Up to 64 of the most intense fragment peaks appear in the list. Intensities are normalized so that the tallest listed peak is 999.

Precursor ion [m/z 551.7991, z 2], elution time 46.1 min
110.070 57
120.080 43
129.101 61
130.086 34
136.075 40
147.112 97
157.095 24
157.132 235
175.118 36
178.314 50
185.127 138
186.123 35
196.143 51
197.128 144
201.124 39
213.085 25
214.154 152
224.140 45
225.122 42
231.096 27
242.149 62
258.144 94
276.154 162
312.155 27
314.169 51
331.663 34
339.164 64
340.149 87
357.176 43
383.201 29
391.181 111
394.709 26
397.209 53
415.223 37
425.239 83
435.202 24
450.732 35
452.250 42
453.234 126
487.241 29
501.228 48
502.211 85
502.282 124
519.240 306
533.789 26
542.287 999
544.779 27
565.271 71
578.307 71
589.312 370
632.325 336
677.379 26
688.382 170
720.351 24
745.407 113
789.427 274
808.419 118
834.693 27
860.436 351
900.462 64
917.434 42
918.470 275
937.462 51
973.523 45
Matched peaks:
a2 157.132
y1 175.118
b2 185.127
b3 314.169
b4-H2O 397.209
b4 415.223
y8-H2O^2 450.732
y4 502.282
y5 589.312
y6 688.382
y7 789.427
y8-H2O 900.462
y8 918.470
Best hit: ALETVSPMVR - very strong, 98%
Formula: C47H83N13O15S
Theoretical neutral mass: 1101.5852 Da
Share of listed intensity explained: 28%
Cleavages seen: 6 of 9
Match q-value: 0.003
Order not fixed by the main ion series: A1-L2, P7-V9
Likely co-fragmented peptide: QLDLIQDEK, 2+, precursor 551.29. Ions: y1 147.112, b2 242.149, y2 276.154, b3 357.176, y3 391.181, y4 519.240, y5 632.325, y6 745.407, y7 860.436, y8 973.523

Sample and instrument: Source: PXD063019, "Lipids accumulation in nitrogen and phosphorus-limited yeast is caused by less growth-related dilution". Species listed for the study: Yarrowia lipolytica and Rhodotorula toruloides. Experimental condition: strain: IFO0880; material: cells; method: label-free data-dependent acquisition, Orbitrap Fusion Lumos. Protease for the digest: trypsin. Fragmented using HCD.